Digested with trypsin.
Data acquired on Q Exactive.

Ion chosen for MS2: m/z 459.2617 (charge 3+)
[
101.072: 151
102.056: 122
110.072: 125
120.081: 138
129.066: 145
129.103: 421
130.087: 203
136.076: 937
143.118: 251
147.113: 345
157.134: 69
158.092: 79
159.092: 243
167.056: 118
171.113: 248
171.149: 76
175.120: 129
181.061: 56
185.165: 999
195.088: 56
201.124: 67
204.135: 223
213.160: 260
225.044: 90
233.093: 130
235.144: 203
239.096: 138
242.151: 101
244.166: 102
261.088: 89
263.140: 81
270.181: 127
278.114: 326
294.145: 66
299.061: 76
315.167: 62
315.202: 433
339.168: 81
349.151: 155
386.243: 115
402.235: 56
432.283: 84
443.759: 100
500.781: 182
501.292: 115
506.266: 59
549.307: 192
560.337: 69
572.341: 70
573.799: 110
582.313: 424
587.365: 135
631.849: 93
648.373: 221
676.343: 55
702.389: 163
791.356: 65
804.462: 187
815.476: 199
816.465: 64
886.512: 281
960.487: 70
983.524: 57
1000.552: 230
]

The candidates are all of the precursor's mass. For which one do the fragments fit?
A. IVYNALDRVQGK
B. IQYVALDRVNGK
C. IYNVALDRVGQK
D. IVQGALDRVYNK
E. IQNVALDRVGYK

Answer: A
b and y ion matches: 12 for A, 4 for B, 7 for C, 4 for D and 3 for E.

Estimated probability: 99%
Annotation: y1 (147.11), y2 (204.14), y5 (587.37), y6 (702.39), y7 (815.48), y8 (886.51), y8^2+ (443.76), y9 (1000.55), y9^2+ (500.78), y10^2+ (582.31), y11^2+ (631.85), b2 (213.16), y1-H2O (129.10), y1-NH3 (130.09), y3-NH3 (315.17), y9-NH3 (983.52), y10-NH3^2+ (573.80), a2 (185.17), int. VY-CO (235.14), int. VY (263.14), int. YN (278.11), int. YNA (349.15), immonium Q (101.07), immonium Y (136.08)
Likely co-fragmented peptide: LGVVYAPAK [z=2] - b2 (171.11), b3 (270.18), y3 (315.20), y4 (386.24), y5 (549.31), y6 (648.37), y8 (804.46)